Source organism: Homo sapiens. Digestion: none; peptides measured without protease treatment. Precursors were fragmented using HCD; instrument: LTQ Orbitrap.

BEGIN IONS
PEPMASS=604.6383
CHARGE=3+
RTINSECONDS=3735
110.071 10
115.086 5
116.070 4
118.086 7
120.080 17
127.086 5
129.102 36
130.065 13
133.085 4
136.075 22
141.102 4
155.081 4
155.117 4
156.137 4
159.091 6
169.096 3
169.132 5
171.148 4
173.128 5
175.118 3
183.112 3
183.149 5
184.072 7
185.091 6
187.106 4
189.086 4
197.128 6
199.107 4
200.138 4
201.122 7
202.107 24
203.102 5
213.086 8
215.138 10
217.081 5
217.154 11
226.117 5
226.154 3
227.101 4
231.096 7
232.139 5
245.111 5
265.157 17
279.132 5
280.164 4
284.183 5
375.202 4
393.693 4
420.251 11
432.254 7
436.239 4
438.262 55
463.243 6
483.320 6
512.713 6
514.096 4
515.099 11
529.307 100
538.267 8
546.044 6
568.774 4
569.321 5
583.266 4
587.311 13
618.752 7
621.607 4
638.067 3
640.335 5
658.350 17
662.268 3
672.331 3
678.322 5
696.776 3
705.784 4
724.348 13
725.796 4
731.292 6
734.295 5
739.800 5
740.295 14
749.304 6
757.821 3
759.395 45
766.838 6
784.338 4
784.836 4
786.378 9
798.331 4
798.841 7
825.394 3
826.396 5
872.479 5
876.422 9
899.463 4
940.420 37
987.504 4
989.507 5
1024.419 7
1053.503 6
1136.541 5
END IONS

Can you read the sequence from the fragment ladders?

Precursor record: m/z 604.6383 | charge 3+ | neutral mass 1810.893 Da.

The y-ion series, read from the C-terminus, with a start of 19.018 (water plus a proton):
y1 175.118: +156.100 = R
y2 232.139: +57.021 = G
y4 432.254: +200.115 = a gap that could be L/I + S, or T + V
y5 529.307: +97.053 = P
y6 658.350: +129.043 = E
y7 759.395: +101.045 = T
y8 872.479: +113.084 = L/I
y9 987.504: +115.025 = D
Interval from the last y ion to the full peptide (MH+): 824.40 = residues left unassigned

From the N-terminus, the b series, with one proton (1.007) as its origin:
b(n) 375.202: +374.195 = residues left unassigned
b(n) 538.267: +163.065 = Y
b(n) 724.348: +186.081 = W
b(n) 825.394: +101.046 = T
b(n) 940.420: +115.026 = D
b(n) 1053.503: +113.083 = L/I

These steps get as far as [gap 374.195]YWTDLTEP[gap 200.115]GR, leaving the gaps open. Mass does not tell L from I, so L stands for either.

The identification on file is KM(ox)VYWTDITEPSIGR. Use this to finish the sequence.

The gap of 374.195 is KM(ox)V, calculated 374.199.
The gap of 200.115 is SI, calculated 200.116.
Whole peptide: calculated 1810.892 Da, measured 1810.893.

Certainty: 99%
Marked peaks: {"175.118": "y1", "232.139": "y2", "432.254": "y4", "529.307": "y5", "265.157": "y5(2+)", "658.350": "y6", "759.395": "y7", "872.479": "y8", "987.504": "y9", "375.202": "b3", "538.267": "b4", "724.348": "b5", "825.394": "b6", "940.420": "b7", "1053.503": "b8", "640.335": "y6-H2O", "876.422": "b7-CH4SO", "989.507": "b8-CH4SO", "1136.541": "b9-H2O", "568.774": "b9-H2O(2+)", "136.075": "imm Y", "159.091": "imm W"}